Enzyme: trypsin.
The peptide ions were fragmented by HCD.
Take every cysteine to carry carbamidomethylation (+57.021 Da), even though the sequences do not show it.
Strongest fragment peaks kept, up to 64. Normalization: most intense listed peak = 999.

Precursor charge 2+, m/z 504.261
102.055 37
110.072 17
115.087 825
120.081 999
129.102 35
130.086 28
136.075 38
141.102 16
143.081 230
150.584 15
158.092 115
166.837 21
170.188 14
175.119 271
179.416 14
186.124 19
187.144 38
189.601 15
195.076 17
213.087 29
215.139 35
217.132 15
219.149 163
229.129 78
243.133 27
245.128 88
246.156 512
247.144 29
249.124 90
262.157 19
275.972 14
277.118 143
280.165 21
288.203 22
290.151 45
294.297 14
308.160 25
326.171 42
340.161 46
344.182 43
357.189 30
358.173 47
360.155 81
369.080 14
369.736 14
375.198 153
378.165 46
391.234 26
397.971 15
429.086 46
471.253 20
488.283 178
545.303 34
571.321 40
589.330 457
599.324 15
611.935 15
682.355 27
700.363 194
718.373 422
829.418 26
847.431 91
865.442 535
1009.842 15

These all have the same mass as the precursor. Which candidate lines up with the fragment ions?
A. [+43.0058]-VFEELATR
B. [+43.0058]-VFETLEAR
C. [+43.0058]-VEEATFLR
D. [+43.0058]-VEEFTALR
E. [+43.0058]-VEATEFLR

B

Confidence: 99%
Interpreted peaks: 102.055: Imm-E, 115.087: a1, 120.081: Imm-F, 143.081: b1, 158.092: y1-NH3, 175.119: y1, 187.144: internal-TL-CO, 215.139: internal-TL, 229.129: y2-NH3, 243.133: internal-LE, 246.156: y2, 249.124: internal-FE-CO, 262.157: a2, 277.118: internal-FE, 290.151: b2, 326.171: internal-ETL-H2O, 344.182: internal-ETL, 357.189: y3-H2O, 358.173: y3-NH3, 360.155: internal-FET-H2O, 375.198: y3, 378.165: internal-FET, 471.253: y4-NH3, 488.283: y4, 571.321: y5-H2O, 589.330: y5, 700.363: y6-H2O, 718.373: y6, 847.431: y7-H2O, 865.442: y7